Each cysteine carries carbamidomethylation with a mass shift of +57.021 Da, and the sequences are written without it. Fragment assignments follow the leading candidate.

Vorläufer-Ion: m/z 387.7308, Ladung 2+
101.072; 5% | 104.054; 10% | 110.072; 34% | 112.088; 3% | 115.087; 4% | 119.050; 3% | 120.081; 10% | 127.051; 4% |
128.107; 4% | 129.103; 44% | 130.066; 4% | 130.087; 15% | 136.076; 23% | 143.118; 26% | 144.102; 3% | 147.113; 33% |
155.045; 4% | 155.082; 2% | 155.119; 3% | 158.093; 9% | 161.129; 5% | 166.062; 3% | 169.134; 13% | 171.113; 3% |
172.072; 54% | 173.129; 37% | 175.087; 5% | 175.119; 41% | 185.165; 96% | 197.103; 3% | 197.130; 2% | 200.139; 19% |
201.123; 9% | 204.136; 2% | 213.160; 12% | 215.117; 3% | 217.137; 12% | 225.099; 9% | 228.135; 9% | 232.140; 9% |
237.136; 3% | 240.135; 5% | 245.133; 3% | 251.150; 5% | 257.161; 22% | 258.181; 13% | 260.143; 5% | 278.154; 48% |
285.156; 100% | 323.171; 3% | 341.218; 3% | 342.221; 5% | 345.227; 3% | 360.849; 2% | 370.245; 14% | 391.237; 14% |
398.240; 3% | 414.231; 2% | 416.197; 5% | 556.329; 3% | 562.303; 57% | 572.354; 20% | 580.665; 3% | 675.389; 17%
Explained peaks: y1 +K at 147.11, y2 +M at 278.15, y3 +I at 391.24, y5 +GN at 562.30, y6 +I at 675.39, b2 +VI at 213.16, y1-H2O at 129.10, y1-NH3 at 130.09, y2-H2O at 260.14, a2 at 185.17, internal-IGN at 285.16, internal-IGNI at 398.24, internal-GNIM at 416.20, immonium M at 104.05
Interpretation: VIGNIMK - confident, 99%
PTMs: none; Elemental formula: C34H63N9O9S; Monoisotopic mass: 773.4469 Da; Bonds covered: 5 of 6; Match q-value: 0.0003; From protein: Exportin-1 (NCU01820, Q7RWC2); Residues: 685-691

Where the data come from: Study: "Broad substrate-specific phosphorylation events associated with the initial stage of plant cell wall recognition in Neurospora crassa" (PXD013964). Sample: Neurospora crassa. Sample details: strain: FGSC 2489; genotype: wild type; medium: Vogel's salts, pre-grown on 2% sucrose; treatment: cellobiose; dose: 0.5%; time: 2 minute. Protein cleavage by trypsin. Acquisition was done on Q Exactive.